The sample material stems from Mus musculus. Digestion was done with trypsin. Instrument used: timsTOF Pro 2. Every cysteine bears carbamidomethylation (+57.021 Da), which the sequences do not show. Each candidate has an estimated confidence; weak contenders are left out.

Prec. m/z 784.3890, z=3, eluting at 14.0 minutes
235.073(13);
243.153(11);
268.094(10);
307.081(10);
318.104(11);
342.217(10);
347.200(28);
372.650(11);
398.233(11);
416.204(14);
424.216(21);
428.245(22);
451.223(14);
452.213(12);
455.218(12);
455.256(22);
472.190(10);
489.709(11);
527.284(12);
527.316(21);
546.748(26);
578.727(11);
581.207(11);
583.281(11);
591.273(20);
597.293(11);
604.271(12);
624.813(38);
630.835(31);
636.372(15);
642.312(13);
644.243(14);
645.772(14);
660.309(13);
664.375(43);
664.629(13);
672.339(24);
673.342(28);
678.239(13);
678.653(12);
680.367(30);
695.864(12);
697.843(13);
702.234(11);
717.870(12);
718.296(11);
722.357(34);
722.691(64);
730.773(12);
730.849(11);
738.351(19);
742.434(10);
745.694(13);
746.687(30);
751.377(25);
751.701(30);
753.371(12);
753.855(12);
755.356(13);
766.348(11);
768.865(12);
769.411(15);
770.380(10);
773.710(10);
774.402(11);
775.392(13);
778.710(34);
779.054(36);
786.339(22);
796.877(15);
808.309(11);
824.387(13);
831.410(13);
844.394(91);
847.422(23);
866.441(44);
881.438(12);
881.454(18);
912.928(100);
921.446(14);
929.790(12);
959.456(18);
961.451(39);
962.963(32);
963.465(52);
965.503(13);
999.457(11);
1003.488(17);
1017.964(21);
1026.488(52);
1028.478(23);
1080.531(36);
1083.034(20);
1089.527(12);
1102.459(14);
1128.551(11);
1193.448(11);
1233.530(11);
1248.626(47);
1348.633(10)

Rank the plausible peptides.
VSLQVHPDRVEEDQKEDATR
Reliability: 99%

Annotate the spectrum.
347.200,y3
424.216,y7++
428.245,b4
527.316,b5
591.273,y5
597.293,internal PDRVE
630.835,b11++
660.309,y11++
664.375,b6
722.357,y18+++
722.691,y18+++ isotope
738.351,y12++
778.710,p-NH3+++
844.394,y14++
847.422,y7
912.928,y15++
1017.964,y17-NH3++
1026.488,y17++
1080.531,b19-NH3++
1083.034,y18++